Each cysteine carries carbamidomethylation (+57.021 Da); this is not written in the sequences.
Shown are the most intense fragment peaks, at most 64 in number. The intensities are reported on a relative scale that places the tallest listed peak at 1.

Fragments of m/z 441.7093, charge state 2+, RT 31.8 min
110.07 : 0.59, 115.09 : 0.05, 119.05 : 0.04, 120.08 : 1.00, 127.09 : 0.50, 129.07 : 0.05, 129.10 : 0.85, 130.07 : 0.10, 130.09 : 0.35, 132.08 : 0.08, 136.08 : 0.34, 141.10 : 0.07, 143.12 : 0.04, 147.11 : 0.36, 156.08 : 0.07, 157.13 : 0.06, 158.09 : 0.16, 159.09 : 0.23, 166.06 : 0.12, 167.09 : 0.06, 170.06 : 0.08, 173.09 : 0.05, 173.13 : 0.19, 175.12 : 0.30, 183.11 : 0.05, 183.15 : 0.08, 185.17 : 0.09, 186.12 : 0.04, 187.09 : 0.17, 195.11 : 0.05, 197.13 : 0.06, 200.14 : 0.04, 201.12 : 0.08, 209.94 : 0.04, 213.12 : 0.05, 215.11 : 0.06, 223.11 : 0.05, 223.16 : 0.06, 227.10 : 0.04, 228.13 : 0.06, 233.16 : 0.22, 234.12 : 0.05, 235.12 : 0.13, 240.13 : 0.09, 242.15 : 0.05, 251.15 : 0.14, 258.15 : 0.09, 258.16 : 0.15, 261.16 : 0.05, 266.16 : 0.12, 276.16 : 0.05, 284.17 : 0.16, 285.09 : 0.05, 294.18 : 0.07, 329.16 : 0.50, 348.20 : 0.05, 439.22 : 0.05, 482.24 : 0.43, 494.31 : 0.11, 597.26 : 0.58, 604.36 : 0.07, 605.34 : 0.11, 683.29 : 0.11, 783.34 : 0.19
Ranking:
1. VWDSYGR (secure, 98%)
Modifications: none
Molecular formula: C40H55N11O12
Monoisotopic mass: 881.4032 Da
Bond coverage: 4 of 6
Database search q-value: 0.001
From protein: Intraflagellar transport protein 80 homolog (Ift80, Q8K057)
Position in protein: 214-220
Taxon: Mus musculus
Residues whose order the peaks leave open: S4-G6
Labelled peaks: 136.08 -> imm. Y, 158.09 -> y1-NH3, 159.09 -> imm. W, 175.12 -> y1, 215.11 -> y2-NH3, 258.16 -> a2, 482.24 -> y4, 597.26 -> y5, 783.34 -> y6

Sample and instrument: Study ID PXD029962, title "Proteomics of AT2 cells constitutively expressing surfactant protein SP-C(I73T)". Organism: Mus musculus. Recorded for this sample: strain: C57BL/6J; material: isolated lung alveolar type 2 cells; genotype: wild type (WT/CreERT). The proteins had been digested by trypsin. Note that the data were acquired on Q Exactive HF with HCD fragmentation.